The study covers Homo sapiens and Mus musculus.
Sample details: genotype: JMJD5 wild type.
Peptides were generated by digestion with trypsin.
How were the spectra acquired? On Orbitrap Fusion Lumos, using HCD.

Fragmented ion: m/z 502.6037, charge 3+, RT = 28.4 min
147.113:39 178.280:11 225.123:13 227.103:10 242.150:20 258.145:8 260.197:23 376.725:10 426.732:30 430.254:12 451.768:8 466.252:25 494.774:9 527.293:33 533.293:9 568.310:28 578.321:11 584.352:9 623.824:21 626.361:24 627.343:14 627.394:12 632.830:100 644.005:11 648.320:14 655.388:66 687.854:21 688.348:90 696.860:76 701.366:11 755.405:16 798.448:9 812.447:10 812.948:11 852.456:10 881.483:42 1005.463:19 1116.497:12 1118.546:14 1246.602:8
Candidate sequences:
#1 IQEFEQRESVLK (confidence 99%)
Formula: C66H108N18O22 | Calculated mass: 1504.7886 Da | Precursor error: +0.5 ppm | Intensity explained: 50% | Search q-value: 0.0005 | From protein: Centlein (CNTLN, Q9NXG0) | Residues: 173-184 | Organism: Homo sapiens | Stretches of unproven order: Q6-V10
What each peak is: [(632.830, "y10++"), (688.348, "y11-NH3++"), (696.860, "y11++"), (147.113, "y1"), (568.310, "y9++"), (260.197, "y2"), (687.854, "y11-H2O++"), (623.824, "y10-H2O++"), (242.150, "b2"), (225.123, "b2-NH3"), (430.254, "y7++"), (494.774, "y8++"), (1246.602, "b10")]